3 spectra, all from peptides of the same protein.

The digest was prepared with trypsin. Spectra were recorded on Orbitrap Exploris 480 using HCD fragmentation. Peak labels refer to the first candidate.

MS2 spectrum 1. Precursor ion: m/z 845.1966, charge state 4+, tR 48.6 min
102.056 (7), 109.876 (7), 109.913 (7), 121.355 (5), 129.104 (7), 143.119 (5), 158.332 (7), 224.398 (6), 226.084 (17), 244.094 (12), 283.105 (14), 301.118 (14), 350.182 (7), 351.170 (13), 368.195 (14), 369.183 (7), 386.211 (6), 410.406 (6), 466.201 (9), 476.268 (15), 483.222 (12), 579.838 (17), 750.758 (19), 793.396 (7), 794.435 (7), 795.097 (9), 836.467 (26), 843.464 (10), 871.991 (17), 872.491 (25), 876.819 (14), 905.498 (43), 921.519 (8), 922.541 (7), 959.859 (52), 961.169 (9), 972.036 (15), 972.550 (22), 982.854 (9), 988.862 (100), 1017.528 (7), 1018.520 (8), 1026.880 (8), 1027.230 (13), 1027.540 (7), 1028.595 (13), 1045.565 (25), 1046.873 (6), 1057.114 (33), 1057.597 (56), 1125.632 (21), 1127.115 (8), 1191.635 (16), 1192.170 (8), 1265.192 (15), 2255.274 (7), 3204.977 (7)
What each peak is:
988.862 → y27^3+
959.859 → y26^3+
905.498 → y25^3+
1057.114 → y20^2+
836.467 → y15^2+
872.491 → y16^2+ isotope
1045.565 → y29^3+
1125.632 → y21^2+
750.758 → y21^3+
871.991 → y16^2+
579.838 → y10^2+
226.084 → b2-18
476.268 → y4
972.036 → y18^2+
301.118 → b3
283.105 → b3-18
1028.595 → y19^2+
244.094 → b2
483.222 → b5-18
843.464 → y23^3+
921.519 → y17^2+
794.435 → y22^3+
102.056 → a1
Proposed peptide: ENGLSYSVFMHGLTVAGVELDRKVLADMAVR
Confidence: high

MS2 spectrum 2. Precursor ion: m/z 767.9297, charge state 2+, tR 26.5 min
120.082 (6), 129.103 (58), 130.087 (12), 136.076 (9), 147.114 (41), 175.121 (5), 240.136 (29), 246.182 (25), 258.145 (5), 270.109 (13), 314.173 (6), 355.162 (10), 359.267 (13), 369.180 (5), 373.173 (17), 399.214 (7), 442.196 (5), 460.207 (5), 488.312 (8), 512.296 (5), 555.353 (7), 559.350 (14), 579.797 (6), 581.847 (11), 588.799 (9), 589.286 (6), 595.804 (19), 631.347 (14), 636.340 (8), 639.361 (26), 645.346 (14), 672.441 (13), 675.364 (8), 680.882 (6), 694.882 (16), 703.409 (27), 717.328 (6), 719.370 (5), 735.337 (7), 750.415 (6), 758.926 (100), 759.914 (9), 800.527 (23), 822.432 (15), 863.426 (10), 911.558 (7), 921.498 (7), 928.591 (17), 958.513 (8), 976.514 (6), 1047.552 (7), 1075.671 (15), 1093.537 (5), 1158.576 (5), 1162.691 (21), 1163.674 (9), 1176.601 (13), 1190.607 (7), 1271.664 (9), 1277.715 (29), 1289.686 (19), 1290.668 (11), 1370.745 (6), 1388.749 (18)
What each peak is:
758.926 → precursor-18^2+
129.103 → y1-18
147.114 → y1
1277.715 → y11
240.136 → b2-18
703.409 → y12^2+
639.361 → y11^2+
246.182 → y2
800.527 → y7
1162.691 → y10
1289.686 → b11
1388.749 → b12
373.173 → b3
928.591 → y8
694.882 → b12^2+
1075.671 → y9
645.346 → b11^2+
559.350 → y5
672.441 → y6
1176.601 → b10
359.267 → y3
130.087 → y1-17
581.847 → y10^2+
863.426 → b7
355.162 → b3-18
1271.664 → b11-18
588.799 → b10^2+
958.513 → b8-18
636.340 → b11-18^2+
488.312 → y4
911.558 → y8-17
735.337 → b6
1047.552 → b9
1370.745 → b12-18
976.514 → b8
314.173 → internal-LAE
120.082 → Imm-F
717.328 → b6-18
579.797 → b10-18^2+
442.196 → b4-18
258.145 → b2
1158.576 → b10-18
460.207 → b4
Proposed peptide: EKDSFQKLAELVK
Confidence: high

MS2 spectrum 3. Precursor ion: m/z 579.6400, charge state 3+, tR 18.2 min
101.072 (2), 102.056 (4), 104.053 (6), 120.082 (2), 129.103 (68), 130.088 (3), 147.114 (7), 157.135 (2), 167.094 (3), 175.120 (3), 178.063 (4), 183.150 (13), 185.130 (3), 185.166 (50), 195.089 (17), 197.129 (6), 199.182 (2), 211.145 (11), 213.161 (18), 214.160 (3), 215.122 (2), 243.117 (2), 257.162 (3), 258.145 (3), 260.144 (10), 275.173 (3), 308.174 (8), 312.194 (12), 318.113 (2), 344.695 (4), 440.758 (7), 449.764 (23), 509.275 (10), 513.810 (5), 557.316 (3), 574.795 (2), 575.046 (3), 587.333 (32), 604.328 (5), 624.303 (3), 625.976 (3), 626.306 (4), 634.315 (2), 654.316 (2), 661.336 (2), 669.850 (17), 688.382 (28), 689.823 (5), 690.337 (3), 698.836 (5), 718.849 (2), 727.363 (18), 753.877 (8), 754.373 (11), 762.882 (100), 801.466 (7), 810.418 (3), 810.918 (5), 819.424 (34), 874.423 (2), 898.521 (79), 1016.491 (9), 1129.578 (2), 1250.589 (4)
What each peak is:
762.882 → y13^2+
129.103 → y1-18
185.166 → a2
819.424 → y14^2+
213.161 → b2
727.363 → y12^2+
669.850 → y11^2+
754.373 → y13-17^2+
509.275 → y4
753.877 → y13-18^2+
147.114 → y1
104.053 → Imm-M
810.918 → y14-17^2+
604.328 → y10^2+
102.056 → Imm-E
130.088 → y1-17
275.173 → y2
258.145 → y2-17
257.162 → y2-18
557.316 → b10^2+
185.130 → internal-LA
624.303 → y5
810.418 → y14-18^2+
120.082 → Imm-F
718.849 → y12-17^2+
661.336 → y11-17^2+
318.113 → internal-ADM
101.072 → Imm-Q
157.135 → internal-LA-28
Proposed peptide: VLADMAVREKDSFQK
Confidence: high
Apparently also in the isolation window: MKPITPAPFR (2+, m/z 579.33): y1 175.120, b2 260.144, y5 587.333, y6 688.382, y7 801.466, y8 898.521

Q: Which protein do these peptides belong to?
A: Large ribosomal subunit protein bL20 (rplT, A0A4P6HPH7, Solidesulfovibrio carbinolicus).

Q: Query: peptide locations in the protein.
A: ENGLSYSVFMHGLTVAGVELDRKVLADMAVR (70-100), VLADMAVREKDSFQK (93-107), EKDSFQKLAELVK (101-113).

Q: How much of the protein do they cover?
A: Residue count: 44 covered of 117 total (38%).